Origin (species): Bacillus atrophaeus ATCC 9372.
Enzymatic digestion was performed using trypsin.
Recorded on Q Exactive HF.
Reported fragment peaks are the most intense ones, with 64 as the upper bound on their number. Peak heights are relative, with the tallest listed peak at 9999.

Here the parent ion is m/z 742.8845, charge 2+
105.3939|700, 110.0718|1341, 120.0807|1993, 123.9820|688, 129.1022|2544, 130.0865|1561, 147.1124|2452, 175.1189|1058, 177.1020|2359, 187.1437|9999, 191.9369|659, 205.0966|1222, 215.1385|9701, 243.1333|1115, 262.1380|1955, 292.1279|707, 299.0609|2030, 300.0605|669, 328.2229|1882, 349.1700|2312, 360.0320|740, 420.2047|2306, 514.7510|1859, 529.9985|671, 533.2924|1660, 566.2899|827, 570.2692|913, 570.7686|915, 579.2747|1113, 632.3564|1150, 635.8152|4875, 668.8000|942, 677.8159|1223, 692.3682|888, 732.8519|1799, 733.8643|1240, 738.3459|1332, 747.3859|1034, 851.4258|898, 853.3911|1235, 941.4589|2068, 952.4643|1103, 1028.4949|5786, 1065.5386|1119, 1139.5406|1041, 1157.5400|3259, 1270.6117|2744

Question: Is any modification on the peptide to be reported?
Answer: None.

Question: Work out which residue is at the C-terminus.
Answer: K, lysine.

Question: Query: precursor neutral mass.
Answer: Result 1483.754 Da; calc: (m/z − 1.00728) × 2.

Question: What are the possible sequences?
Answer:
  TLLESGHDVIASDK, probability 99%

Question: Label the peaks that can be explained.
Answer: immonium H at 110.0718 | y1-H2O at 129.1022 | y1-NH3 at 130.0865 | y1 at 147.1124 | a2 at 187.1437 | b2 at 215.1385 | LE internal at 243.1333 | y2 at 262.1380 | b3 at 328.2229 | y3 at 349.1700 | y4 at 420.2047 | y10²⁺ at 514.7510 | y5 at 533.2924 | y11-H2O²⁺ at 570.2692 | y11-NH3²⁺ at 570.7686 | y11²⁺ at 579.2747 | y6 at 632.3564 | y12²⁺ at 635.8152 | y13²⁺ at 692.3682 | parent-H2O²⁺ at 733.8643 | y7 at 747.3859 | b8 at 853.3911 | y9 at 941.4589 | b9 at 952.4643 | y10 at 1028.4949 | b10 at 1065.5386 | y11-H2O at 1139.5406 | y11 at 1157.5400 | y12 at 1270.6117

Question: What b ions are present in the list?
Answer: b2, b3, b8, b9 and b10.

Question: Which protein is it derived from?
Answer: NAD-dependent epimerase/dehydratase (BATR1942_02400, A0ABN3Z690), residues 42 to 55.